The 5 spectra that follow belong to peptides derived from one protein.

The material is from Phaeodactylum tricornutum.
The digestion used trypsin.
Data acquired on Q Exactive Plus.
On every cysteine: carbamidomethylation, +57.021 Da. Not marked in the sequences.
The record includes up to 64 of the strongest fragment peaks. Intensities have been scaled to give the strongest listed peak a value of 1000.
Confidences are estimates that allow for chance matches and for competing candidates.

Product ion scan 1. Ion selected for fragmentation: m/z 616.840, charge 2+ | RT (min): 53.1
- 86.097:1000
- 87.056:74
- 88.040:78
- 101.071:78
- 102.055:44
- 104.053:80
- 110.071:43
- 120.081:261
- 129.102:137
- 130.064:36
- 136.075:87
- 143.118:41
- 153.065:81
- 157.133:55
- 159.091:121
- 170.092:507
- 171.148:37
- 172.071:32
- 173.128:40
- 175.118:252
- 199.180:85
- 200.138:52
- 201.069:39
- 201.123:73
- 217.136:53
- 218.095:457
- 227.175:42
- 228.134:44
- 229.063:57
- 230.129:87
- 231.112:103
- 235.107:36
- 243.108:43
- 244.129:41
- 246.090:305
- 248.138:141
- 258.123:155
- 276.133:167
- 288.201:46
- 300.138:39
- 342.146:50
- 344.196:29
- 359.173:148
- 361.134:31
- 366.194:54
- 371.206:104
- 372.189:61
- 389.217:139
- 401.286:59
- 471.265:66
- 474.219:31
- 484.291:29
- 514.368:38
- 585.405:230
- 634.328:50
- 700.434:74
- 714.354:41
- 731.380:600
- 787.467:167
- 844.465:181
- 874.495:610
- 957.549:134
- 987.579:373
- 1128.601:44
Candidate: NMLSSDAILIR
Confidence in the match: confident, 99%
Identified fragments: 86.097 (imm. L/I), 87.056 (a1), 88.040 (imm. D), 104.053 (imm. M), 173.128 (int. LS-CO), 175.118 (y1), 199.180 (int. IL-CO), 201.123 (int. LS), 218.095 (a2), 227.175 (int. IL), 229.063 (b2-NH3), 246.090 (b2), 288.201 (y2), 342.146 (b3-NH3), 359.173 (b3), 361.134 (int. SSDA), 401.286 (y3), 514.368 (y4), 585.405 (y5), 700.434 (y6), 787.467 (y7), 874.495 (y8), 987.579 (y9)

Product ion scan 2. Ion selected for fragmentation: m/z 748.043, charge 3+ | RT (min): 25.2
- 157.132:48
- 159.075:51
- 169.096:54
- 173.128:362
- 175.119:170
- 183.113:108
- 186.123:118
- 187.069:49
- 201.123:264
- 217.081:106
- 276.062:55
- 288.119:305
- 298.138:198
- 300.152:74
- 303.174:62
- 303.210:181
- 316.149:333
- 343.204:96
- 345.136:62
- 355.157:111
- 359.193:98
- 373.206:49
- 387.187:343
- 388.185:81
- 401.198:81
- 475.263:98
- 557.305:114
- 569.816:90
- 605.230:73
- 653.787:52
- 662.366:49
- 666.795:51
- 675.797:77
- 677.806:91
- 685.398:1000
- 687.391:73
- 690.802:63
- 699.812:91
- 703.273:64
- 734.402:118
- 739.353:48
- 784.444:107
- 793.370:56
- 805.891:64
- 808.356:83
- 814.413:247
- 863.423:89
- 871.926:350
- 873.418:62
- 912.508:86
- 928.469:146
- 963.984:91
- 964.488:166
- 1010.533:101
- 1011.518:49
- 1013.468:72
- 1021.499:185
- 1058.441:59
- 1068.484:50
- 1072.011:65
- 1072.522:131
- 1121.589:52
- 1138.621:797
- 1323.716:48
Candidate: VTDAIDCGSGKPEQVPLGDRK
Confidence in the match: confident, 99%
Identified fragments: 159.075 (int. DA-CO), 173.128 (a2), 183.113 (b2-H2O), 186.123 (int. GK), 187.069 (int. DA), 201.123 (b2), 217.081 (int. TD), 288.119 (int. TDA), 298.138 (b3-H2O), 303.210 (y2), 316.149 (b3), 343.204 (y6++), 359.193 (a4), 387.187 (b4), 475.263 (y4), 569.816 (y10++), 662.366 (y12++), 685.398 (y6), 734.402 (y14++), 805.891 (y15-NH3++), 814.413 (y15++), 863.423 (y16-NH3++), 871.926 (y16++), 928.469 (y17++), 963.984 (y18++), 964.488 (y18++ iso1), 1021.499 (y19++), 1072.011 (y20++), 1072.522 (y20++ iso1), 1121.589 (y10-NH3), 1138.621 (y10), 1323.716 (y12)

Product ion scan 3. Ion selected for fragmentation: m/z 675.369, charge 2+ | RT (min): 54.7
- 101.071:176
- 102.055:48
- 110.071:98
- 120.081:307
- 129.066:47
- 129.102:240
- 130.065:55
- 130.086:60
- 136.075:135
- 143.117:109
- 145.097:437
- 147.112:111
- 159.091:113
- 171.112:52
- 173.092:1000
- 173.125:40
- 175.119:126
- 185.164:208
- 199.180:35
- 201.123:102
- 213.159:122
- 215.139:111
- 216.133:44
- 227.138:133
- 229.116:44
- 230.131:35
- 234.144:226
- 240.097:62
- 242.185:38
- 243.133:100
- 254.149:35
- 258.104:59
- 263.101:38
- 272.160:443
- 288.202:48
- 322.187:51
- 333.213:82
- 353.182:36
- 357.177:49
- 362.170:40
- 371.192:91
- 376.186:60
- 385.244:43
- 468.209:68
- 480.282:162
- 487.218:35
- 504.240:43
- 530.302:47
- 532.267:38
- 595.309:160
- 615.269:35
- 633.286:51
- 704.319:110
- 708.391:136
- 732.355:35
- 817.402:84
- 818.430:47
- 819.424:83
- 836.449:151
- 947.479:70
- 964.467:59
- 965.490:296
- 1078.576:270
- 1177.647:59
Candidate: TAVLEQIDFVSK
Confidence in the match: confident, 99%
Identified fragments: 101.071 (imm. Q), 102.055 (imm. E), 120.081 (imm. F), 129.102 (y1-H2O), 130.086 (y1-NH3), 143.117 (int. AV-CO), 145.097 (a2), 147.112 (y1), 171.112 (int. AV), 173.092 (b2), 185.164 (int. VL-CO), 201.123 (int. ID-CO), 213.159 (int. VL), 215.139 (int. LE-CO), 216.133 (y2-H2O), 229.116 (int. ID), 234.144 (y2), 243.133 (int. LE), 254.149 (b3-H2O), 263.101 (int. DF), 272.160 (b3), 333.213 (y3), 353.182 (int. LEQ-H2O), 357.177 (int. QID), 362.170 (int. DFV), 371.192 (int. LEQ), 376.186 (int. IDF), 385.244 (b4), 480.282 (y4), 504.240 (int. QIDF), 595.309 (y5), 708.391 (y6), 819.424 (y7-NH3), 836.449 (y7), 947.479 (y8-H2O), 965.490 (y8), 1078.576 (y9), 1177.647 (y10)

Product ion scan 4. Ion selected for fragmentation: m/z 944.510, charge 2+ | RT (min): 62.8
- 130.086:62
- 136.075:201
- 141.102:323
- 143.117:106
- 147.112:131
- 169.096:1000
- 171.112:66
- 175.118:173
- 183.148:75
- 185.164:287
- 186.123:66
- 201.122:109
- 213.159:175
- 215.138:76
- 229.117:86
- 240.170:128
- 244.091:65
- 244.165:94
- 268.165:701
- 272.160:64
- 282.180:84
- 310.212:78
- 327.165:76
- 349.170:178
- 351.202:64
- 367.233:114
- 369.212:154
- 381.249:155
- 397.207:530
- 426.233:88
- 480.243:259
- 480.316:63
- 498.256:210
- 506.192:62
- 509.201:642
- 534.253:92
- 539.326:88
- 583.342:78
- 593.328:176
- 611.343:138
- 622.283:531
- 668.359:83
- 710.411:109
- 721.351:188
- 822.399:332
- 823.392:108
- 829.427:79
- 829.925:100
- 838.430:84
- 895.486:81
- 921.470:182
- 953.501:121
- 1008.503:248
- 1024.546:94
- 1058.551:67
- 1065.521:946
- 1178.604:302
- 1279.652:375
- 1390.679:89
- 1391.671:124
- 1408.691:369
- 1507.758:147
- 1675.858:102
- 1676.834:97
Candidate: VLPAVETLGSVTVICSDK
Confidence in the match: confident, 99%
Identified fragments: 130.086 (y1-NH3), 141.102 (int. PA-CO), 143.117 (int. AV-CO), 147.112 (y1), 169.096 (int. PA), 171.112 (int. AV), 185.164 (a2), 201.122 (int. VT), 213.159 (b2), 215.138 (int. TL), 229.117 (int. VE), 268.165 (int. PAV), 272.160 (int. TLG), 282.180 (int. LPA), 310.212 (b3), 349.170 (y3), 381.249 (b4), 397.207 (int. PAVE), 480.316 (b5), 498.256 (int. PAVET), 509.201 (y4), 622.283 (y5), 710.411 (b7), 721.351 (y6), 822.399 (y7), 829.427 (y16-H2O++), 829.925 (y16-H2O++ iso1), 838.430 (y16++), 921.470 (y8), 1008.503 (y9), 1065.521 (y10), 1178.604 (y11), 1279.652 (y12), 1390.679 (y13-H2O), 1391.671 (y13-NH3), 1408.691 (y13), 1507.758 (y14), 1675.858 (y16)

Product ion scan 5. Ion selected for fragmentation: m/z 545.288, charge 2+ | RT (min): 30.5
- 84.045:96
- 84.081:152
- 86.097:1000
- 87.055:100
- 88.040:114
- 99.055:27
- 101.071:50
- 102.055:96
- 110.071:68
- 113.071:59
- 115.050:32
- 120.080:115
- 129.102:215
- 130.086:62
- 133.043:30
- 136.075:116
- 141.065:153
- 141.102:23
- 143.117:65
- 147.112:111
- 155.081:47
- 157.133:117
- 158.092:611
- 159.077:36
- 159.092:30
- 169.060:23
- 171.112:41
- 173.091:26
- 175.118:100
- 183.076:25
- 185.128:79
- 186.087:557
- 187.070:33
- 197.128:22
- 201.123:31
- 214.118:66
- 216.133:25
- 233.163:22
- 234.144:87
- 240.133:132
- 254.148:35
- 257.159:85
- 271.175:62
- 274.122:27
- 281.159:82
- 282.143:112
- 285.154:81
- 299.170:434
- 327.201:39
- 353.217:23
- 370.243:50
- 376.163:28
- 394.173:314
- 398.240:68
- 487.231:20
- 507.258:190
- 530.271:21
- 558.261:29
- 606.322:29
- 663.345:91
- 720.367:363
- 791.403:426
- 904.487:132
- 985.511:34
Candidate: NALAGGVLCSK
Confidence in the match: confident, 99%
Identified fragments: 84.081 (imm. K-NH3), 86.097 (imm. L/I), 87.055 (a1), 115.050 (int. GG), 129.102 (y1-H2O), 130.086 (y1-NH3), 133.043 (imm. C(cam)), 147.112 (y1), 157.133 (int. AL-CO), 158.092 (a2), 169.060 (b2-NH3), 185.128 (int. AL), 186.087 (b2), 214.118 (int. GGV), 216.133 (y2-H2O), 234.144 (y2), 271.175 (a3), 274.122 (int. LC), 281.159 (b3-H2O), 282.143 (b3-NH3), 285.154 (int. AGGV), 299.170 (b3), 327.201 (int. GGVL), 376.163 (y3-H2O), 394.173 (y3), 507.258 (y4), 606.322 (y5), 663.345 (y6), 720.367 (y7), 791.403 (y8), 904.487 (y9)

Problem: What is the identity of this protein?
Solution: Cation-transporting P-type ATPase N-terminal domain-containing protein (PHATRDRAFT_23629, B7GCD8).

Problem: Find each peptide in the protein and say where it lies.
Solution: NMLSSDAILIR (142-152), VTDAIDCGSGKPEQVPLGDRK (207-227), TAVLEQIDFVSK (269-280), VLPAVETLGSVTVICSDK (348-365), NALAGGVLCSK (422-432).

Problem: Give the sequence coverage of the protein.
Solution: Coverage by residue: 73 of 982 (7%).